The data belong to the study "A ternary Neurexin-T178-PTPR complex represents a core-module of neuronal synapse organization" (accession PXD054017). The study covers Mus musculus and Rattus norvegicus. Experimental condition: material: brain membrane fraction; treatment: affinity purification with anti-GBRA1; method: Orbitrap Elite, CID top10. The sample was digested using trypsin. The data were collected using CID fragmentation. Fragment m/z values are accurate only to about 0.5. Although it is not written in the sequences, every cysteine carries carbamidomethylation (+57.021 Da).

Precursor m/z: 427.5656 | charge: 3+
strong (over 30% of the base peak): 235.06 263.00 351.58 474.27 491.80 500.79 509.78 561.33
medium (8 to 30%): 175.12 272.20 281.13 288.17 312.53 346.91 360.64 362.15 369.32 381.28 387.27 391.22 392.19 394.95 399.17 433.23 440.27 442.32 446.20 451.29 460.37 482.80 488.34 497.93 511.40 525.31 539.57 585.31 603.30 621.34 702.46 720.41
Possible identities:
1. DFVGTTVSSVLR	99%
Intensity explained: 62%
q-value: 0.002
Protein: LHFPL tetraspan subfamily member 4 protein (Lhfpl4, Q5U4E0)
Protein positions: 215-226
Stretches of unproven order: D1-F2, G4-T5
Peaks accounted for:
mz,ion
175.12,y(1)
235.06,a(2)
263.00,b(2)
281.13,y(5)++
288.17,y(2)
351.58,b(7)-H2O++
360.64,b(7)++
362.15,b(3)
381.28,y(7)++
387.27,y(3)
391.22,a(4)
460.37,y(9)++
474.27,y(4)
488.34,b(10)-H2O++
509.78,y(10)++
561.33,y(5)
603.30,b(6)-H2O
621.34,b(6)
720.41,b(7)